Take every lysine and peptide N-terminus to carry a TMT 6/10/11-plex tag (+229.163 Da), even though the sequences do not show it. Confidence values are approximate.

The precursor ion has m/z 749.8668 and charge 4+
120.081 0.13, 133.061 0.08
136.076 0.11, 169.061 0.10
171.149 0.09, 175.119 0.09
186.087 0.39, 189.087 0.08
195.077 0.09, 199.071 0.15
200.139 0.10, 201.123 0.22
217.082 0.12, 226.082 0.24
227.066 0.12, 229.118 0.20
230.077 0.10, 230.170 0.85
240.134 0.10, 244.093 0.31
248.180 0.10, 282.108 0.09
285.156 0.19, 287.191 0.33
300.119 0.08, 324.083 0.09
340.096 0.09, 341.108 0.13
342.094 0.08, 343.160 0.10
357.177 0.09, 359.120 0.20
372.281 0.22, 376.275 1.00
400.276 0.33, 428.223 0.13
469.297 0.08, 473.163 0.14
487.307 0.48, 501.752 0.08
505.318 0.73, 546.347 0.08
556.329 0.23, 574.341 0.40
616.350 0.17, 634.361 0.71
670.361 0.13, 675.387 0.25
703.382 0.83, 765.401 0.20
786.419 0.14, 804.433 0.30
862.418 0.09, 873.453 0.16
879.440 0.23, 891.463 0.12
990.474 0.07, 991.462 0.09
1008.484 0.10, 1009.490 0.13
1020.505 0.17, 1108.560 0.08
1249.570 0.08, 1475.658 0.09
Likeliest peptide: GISSETSENDQDIGQVVENMEEK, 99%
Chemical formula: C117[13C]8H204N30[15N]2O50S
Theoretical neutral mass: 2995.4334 Da
Mass error: +1.6 ppm
Intensity explained: 84%
Source protein: Transmembrane protein (KIW84_061411, A0A9D4W477)
Protein positions: 256-278
Organism: Pisum sativum
Measured neutral mass: 2995.438 Da
Residues the ladder does not order: N9-D10, Q11-V17
Peak identities:
120.081 0.13 unknown, 133.061 0.08 unknown
136.076 0.11 unknown, 169.061 0.10 unknown
171.149 0.09 unknown, 175.119 0.09 unknown
186.087 0.39 internal-GQ, 189.087 0.08 internal-TS
195.077 0.09 unknown, 199.071 0.15 internal-SE-H2O
200.139 0.10 unknown, 201.123 0.22 internal-IS
217.082 0.12 internal-SE, 226.082 0.24 internal-EN-H2O
227.066 0.12 unknown, 229.118 0.20 internal-DI
230.077 0.10 internal-ND, 230.170 0.85 tag ion
240.134 0.10 unknown, 244.093 0.31 internal-EN
248.180 0.10 unknown, 282.108 0.09 unknown
285.156 0.19 internal-GQV, 287.191 0.33 b1
300.119 0.08 unknown, 324.083 0.09 unknown
340.096 0.09 unknown, 341.108 0.13 internal-END-H2O
342.094 0.08 unknown, 343.160 0.10 internal-VEN
357.177 0.09 internal-QDI, 359.120 0.20 internal-END
372.281 0.22 a2, 376.275 1.00 y1
400.276 0.33 b2, 428.223 0.13 unknown
469.297 0.08 b3-H2O, 473.163 0.14 internal-NDQD
487.307 0.48 b3, 501.752 0.08 unknown
505.318 0.73 y2, 546.347 0.08 a4
556.329 0.23 b4-H2O, 574.341 0.40 b4
616.350 0.17 y3-H2O, 634.361 0.71 y3
670.361 0.13 unknown, 675.387 0.25 a5
703.382 0.83 b5, 765.401 0.20 y4
786.419 0.14 b6-H2O, 804.433 0.30 b6
862.418 0.09 y5-NH3, 873.453 0.16 b7-H2O
879.440 0.23 y5, 891.463 0.12 b7
990.474 0.07 y6-H2O, 991.462 0.09 y6-NH3
1008.484 0.10 y6, 1009.490 0.13 unknown
1020.505 0.17 b8, 1108.560 0.08 unknown
1249.570 0.08 b10, 1475.658 0.09 unknown

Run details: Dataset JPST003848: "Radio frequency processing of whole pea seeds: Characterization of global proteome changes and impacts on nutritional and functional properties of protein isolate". The sample under study is from Lathyrus oleraceus subsp. oleraceus. Experimental condition: material: seed protein isolate. Cleaved with trypsin. Fragmentation: HCD; instrument: Q Exactive.